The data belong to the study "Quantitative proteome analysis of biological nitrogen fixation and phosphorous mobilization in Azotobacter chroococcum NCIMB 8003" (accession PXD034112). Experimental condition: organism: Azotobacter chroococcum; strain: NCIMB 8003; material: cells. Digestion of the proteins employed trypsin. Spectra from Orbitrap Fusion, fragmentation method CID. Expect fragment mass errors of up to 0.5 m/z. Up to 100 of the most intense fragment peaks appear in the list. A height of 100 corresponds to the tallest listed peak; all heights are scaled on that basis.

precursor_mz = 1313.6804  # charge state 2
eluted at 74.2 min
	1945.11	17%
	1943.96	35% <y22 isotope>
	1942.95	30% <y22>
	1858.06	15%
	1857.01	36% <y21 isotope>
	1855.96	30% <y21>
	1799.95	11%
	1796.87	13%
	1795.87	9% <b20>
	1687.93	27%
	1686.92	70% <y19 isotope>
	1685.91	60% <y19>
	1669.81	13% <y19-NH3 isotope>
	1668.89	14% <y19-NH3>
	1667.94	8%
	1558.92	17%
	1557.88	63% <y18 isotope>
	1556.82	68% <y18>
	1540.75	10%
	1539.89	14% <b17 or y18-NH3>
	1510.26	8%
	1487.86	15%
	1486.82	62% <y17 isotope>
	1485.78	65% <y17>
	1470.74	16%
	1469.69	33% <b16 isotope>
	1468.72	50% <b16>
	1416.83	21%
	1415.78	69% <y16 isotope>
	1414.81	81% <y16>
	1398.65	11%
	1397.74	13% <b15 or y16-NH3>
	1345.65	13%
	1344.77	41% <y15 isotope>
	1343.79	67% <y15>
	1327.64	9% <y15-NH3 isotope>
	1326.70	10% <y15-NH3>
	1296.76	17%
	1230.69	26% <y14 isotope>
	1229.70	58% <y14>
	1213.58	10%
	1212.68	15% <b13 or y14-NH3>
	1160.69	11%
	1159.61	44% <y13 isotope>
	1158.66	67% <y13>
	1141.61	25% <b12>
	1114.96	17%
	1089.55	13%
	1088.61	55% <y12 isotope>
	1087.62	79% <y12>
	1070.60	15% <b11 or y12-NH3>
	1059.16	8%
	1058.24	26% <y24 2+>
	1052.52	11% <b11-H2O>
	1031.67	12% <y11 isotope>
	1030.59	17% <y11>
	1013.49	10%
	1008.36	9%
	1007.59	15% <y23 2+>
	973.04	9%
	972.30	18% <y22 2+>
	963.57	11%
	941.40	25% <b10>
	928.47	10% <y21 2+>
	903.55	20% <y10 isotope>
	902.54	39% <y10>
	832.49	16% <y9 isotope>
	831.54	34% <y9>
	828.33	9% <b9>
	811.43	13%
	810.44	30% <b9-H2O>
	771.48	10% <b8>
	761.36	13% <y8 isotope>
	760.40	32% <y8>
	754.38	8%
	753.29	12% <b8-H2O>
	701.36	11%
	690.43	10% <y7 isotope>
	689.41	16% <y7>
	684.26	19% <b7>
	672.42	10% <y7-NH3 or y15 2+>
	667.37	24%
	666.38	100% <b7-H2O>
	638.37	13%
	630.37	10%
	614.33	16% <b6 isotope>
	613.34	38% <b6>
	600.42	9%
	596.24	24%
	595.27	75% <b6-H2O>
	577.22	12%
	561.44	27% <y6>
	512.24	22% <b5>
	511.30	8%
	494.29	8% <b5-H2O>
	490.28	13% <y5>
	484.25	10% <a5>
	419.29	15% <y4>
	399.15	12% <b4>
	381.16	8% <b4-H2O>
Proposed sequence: (-17.03)-QASEITASGIEAAANAAGQAAAQAASGKK - firm
Modifications: cyclisation to pyroglutamate on the N-terminus; Formula: C108H180N34O42; Calculated mass: 2625.2994 Da; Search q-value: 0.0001; Neutral mass: 2625.346 Da; Order taken from the database: Q1-E4, S26-K29